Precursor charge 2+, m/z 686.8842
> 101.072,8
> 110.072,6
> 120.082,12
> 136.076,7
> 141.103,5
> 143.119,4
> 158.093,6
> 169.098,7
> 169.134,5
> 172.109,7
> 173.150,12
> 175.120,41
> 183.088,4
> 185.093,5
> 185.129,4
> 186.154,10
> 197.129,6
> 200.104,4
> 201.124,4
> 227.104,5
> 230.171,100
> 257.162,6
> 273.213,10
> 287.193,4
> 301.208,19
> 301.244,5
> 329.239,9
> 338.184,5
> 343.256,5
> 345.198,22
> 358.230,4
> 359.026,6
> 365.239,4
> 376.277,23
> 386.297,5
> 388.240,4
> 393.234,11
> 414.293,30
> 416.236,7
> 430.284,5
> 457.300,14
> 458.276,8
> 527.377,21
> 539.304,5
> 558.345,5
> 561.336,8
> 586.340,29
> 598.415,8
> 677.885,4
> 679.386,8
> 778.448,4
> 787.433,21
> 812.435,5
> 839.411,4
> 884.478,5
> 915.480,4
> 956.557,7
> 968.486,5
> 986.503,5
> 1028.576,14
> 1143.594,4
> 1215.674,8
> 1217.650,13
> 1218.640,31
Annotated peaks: 175.120 is y1 +R, 561.336 is y5, 787.433 is y7 +PE, 1028.576 is y9 +LQ, 345.198 is b1 +(+229.16)-D, 586.340 is b3 +LQ, 812.435 is b5 +PE, 986.503 is b7 +SS, 158.093 is y1-NH3, 257.162 is y2-NH3, 968.486 is b7-H2O, 430.284 is a2, 558.345 is a3, 677.885 is precursor-H2O++, 101.072 is Q immonium, 230.171 is whole tag
Possible peptides:
  (+229.16)-DLQPESSLVR - 99%
Mods: a TMT 6/10/11-plex tag on the N-terminus
Share of listed intensity explained: 41%
Bonds covered: 5 of 9
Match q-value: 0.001
Precursor neutral mass: 1371.754 Da
Peptide ends: one end was not made by the enzyme
Residues the ladder does not order: L2-Q3, P4-E5, L8-V9

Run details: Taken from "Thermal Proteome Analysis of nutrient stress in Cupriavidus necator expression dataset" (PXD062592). Material from Cupriavidus necator H16 was analysed. Recorded for this sample: strain: H16; material: cells. Proteins were subjected to digestion with trypsin. Acquisition instrument: Q Exactive. Fragment peaks have been charge-reduced to 1+ wherever their charge could be determined.